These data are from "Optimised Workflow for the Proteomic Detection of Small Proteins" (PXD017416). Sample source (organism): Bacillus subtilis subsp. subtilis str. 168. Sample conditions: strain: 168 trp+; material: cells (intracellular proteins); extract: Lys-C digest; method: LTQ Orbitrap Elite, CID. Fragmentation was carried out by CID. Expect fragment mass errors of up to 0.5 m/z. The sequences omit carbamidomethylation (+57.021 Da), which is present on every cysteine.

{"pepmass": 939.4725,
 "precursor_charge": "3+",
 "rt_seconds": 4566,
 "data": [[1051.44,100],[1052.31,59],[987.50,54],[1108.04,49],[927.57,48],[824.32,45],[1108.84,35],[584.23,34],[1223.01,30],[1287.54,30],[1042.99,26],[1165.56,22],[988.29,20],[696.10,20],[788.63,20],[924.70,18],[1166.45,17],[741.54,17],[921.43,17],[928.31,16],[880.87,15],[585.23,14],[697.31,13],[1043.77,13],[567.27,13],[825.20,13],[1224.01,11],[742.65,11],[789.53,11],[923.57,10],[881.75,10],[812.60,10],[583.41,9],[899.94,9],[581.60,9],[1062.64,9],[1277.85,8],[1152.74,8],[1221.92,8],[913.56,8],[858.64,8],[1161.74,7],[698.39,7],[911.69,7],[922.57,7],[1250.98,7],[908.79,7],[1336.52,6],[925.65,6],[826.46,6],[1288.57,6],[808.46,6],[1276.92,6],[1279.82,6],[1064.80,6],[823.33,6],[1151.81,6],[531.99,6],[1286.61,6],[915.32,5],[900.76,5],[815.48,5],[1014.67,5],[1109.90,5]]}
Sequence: QNENDIQVN(deam)IAGEIDVYSAPVLREK isolated at M+1
Assignment confidence: 0.55
Alternatives: QNEN(deam)DIQVN(deam)IAGEIDVYSAPVLREK (confidence 0.10); QNENDIQ(deam)VNIAGEIDVYSAPVLREK isolated at M+1 (confidence 0.10); Q(deam)NENDIQVN(deam)IAGEIDVYSAPVLREK (confidence 0.05); none of these (confidence 0.20)
Organism: Bacillus subtilis; Observed mass: 2815.396 Da (M+1 peak)
Annotation under the best match:
mz,ion
531.99,y9++
581.60,y10++ or y16-H2O+++
584.23,b5-NH3
585.23,b5-NH3 iso1
741.54,y6
742.65,y6 iso1
788.63,y14++
812.60,y7
824.32,y15++ or b7-H2O
858.64,y23+++
880.87,y16++
987.50,y18++
1051.44,y19++
1062.64,y9
1108.04,y20++
1161.74,y10
1165.56,y21++
1223.01,y22++
1287.54,y23++